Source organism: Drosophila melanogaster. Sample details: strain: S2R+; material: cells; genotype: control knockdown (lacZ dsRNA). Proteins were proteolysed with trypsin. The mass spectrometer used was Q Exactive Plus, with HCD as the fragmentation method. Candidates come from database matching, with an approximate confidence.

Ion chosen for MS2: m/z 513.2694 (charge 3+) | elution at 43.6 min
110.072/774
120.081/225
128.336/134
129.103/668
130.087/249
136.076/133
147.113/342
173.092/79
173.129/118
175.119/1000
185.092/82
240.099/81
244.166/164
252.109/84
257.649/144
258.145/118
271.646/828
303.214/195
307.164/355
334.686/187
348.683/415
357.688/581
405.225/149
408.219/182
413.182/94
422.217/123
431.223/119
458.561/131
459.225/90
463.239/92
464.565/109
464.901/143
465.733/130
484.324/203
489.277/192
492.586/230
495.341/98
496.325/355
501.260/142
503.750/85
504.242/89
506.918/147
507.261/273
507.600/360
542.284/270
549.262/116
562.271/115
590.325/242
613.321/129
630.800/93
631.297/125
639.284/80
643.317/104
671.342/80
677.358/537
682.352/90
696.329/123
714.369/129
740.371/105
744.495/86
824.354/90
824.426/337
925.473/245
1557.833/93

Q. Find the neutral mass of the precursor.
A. Neutral mass = 3 × (m/z − 1.00728) = 1536.786 Da.

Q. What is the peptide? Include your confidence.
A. RTFHATFSTADRK
Reliability: 99%

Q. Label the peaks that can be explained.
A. 147.113 y1 +K | 303.214 y2 +R | 489.277 y4 +AD | 590.325 y5 +T | 677.358 y6 +S | 824.426 y7 +F | 925.473 y8 +T | 463.239 y8^2 | 405.225 b3 +RTF | 542.284 b4 +H | 271.646 b4^2 | 613.321 b5 +A | 307.164 b5^2 | 714.369 b6 +T | 357.688 b6^2 | 431.223 b7^2 +F | 129.103 y1-H2O | 130.087 y1-NH3 | 348.683 b6-H2O^2 | 422.217 b7-H2O^2 | 465.733 b8-H2O^2 | 507.261 precursor-H2O^3 | 173.092 int. AT | 110.072 imm(H) | 120.081 imm(F) | 507.600 precursor-H2O^3 iso1

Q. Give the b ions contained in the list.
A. b3, b4, b5, b6 and b7.

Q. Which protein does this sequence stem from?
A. Probable enoyl-CoA hydratase, mitochondrial (Echs1, Q7JR58), residues 266 to 278.